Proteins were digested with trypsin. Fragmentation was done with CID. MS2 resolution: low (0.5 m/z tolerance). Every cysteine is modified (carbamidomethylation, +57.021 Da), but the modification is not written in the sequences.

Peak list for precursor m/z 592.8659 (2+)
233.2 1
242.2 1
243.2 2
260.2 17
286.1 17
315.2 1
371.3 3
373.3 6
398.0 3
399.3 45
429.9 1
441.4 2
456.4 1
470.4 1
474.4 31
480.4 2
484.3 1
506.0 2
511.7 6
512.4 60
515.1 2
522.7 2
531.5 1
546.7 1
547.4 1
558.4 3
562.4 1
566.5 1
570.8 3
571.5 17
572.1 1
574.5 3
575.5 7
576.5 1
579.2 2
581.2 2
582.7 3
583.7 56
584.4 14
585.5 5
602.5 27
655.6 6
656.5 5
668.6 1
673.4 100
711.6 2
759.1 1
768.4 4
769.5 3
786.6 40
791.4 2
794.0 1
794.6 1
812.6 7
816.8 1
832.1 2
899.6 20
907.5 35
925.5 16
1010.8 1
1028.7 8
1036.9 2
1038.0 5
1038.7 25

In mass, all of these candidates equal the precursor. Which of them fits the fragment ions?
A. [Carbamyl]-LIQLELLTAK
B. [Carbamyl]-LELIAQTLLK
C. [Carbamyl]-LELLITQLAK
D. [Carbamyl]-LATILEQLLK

Result: B, [Carbamyl]-LELIAQTLLK.

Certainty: 0.90
Assignments: y6 673.4 | b4 512.4 | prec-H2O++ 583.7 | b3 399.3 | y7 786.6 | b8-H2O 907.5 | y4 474.4 | y5 602.5 | b9 1038.7 | y8 899.6 | y2 260.2 | b2 286.1 | b8 925.5 | y9 1028.7 | b7 812.6 | y3 373.3 | y6-H2O 655.6 | a3 371.3 | y8-H2O++ 441.4 | y2-NH3 243.2 | y9-H2O++ 506.0